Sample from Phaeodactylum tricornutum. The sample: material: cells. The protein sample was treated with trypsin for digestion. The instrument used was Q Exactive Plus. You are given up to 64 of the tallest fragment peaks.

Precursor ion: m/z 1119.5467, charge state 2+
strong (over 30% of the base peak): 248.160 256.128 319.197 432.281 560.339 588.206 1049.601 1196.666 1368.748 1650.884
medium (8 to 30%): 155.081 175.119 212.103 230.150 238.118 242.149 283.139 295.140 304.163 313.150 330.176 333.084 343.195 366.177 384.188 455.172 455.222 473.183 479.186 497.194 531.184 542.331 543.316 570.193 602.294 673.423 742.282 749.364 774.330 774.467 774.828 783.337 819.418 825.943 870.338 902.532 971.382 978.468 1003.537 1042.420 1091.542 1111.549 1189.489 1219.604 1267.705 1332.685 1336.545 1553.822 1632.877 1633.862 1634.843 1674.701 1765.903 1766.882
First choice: GPTGC[+57.0215]DPGQTAFFQTLQIATK (almost certain, 99%)
Precursor mass error: +0.1 ppm
Bonds covered: 18 of 20
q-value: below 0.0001
From protein: Large ribosomal subunit protein uL10-like insertion domain-containing protein (PTTT1_LOCUS16988, A0A8J9X1H6)
Residues: 126-146
Stretches of unproven order: G1-P2, T20-K21
Identified fragments:
- 155.081: b2
- 230.150: y2-H2O
- 238.118: b3-H2O
- 242.149: int LQ
- 248.160: y2
- 256.128: b3
- 283.139: int PGQ
- 295.140: b4-H2O
- 313.150: b4
- 319.197: y3
- 333.084: int GC[+57.0215]D
- 343.195: int QTL
- 366.177: int AFF
- 384.188: int PGQT
- 432.281: y4
- 455.172: b5-H2O
- 455.222: int PGQTA
- 473.183: b5
- 531.184: int PTGC[+57.0215]D
- 542.331: y5-H2O
- 543.316: y5-NH3
- 560.339: y5
- 570.193: b6-H2O
- 588.206: b6
- 602.294: int PGQTAF
- 673.423: y6
- 742.282: b8
- 774.467: y7
- 825.943: y15++
- 870.338: b9
- 902.532: y8
- 971.382: b10
- 1042.420: b11
- 1049.601: y9
- 1189.489: b12
- 1196.666: y10
- 1267.705: y11
- 1336.545: b13
- 1368.748: y12
- 1553.822: y14
- 1632.877: y15-H2O
- 1633.862: y15-NH3
- 1650.884: y15
- 1765.903: y16